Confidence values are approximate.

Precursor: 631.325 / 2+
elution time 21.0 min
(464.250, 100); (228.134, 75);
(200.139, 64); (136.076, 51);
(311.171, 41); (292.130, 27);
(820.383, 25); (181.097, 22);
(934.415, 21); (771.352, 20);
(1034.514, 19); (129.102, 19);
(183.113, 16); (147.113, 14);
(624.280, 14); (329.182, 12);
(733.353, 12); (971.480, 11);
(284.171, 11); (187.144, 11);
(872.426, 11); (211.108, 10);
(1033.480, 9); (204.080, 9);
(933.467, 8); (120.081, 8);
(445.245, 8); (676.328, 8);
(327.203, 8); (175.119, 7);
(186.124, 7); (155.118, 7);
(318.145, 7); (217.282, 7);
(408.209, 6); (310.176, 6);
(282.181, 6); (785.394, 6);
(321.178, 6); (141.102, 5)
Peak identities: 147.113 (y1), 310.176 (y2), 464.250 (y4), 676.328 (y6), 733.353 (y7), 820.383 (y8), 933.467 (y9), 1034.514 (y10), 228.134 (b2), 329.182 (b3), 129.102 (y1-H2O), 211.108 (b2-NH3), 311.171 (b3-H2O), 200.139 (a2), 318.145 (int(PGY)), 136.076 (Y immonium)
Possible peptides: {"NLTISGPDPGYK": 0.99}
PTMs: none
Chemical formula: C56H88N14O19
Theoretical neutral mass: 1260.6350 Da
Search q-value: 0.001
Organism: Anncaliia algerae

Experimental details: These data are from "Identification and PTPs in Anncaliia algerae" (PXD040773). This sample is of Anncaliia algerae origin. Sample conditions: material: purified polar tubes from germinated spores; extract: 2.5% SDS extract. Proteins were proteolysed with trypsin. Spectra from Q Exactive HF, fragmentation method HCD.